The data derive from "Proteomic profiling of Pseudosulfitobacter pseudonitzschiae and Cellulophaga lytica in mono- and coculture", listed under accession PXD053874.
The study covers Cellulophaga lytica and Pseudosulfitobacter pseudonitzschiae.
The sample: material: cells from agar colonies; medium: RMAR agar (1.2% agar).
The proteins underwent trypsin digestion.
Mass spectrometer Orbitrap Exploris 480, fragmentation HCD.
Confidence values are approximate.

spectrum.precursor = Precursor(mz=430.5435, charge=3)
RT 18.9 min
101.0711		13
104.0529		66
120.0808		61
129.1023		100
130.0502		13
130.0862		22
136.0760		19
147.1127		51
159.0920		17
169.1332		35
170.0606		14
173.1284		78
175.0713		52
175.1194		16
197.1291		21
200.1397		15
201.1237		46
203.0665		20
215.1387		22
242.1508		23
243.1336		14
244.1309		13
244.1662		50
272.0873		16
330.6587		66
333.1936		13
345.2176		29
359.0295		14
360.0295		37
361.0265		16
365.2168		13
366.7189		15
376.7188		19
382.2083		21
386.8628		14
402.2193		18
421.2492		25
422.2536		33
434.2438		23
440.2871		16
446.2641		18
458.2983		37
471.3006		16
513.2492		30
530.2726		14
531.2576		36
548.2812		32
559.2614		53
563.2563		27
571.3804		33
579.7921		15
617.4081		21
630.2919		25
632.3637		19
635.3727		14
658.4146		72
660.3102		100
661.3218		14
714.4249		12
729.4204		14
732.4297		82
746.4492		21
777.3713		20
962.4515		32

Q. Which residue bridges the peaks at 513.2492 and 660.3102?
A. Here the gap is 147.0610, a match for phenylalanine (F) with its residue mass of 147.0684.

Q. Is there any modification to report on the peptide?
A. Modifications to report: none.

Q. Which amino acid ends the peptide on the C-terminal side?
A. Lysine, symbol K.

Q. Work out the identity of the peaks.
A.
ion	m/z
y1	147.1127
y5	559.2614
y6	630.2919
y7	777.3713
y9	962.4515
y10++	531.2576
y11++	579.7921
y11+++	386.8628
b5	513.2492
b6	660.3102
y1-H2O	129.1023
y1-NH3	130.0862
b11-H2O++	563.2563
internal PVGQ	382.2083
immonium Q	101.0711
immonium M	104.0529
immonium F	120.0808

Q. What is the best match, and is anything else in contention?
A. MPVGQFAGSHMK, secure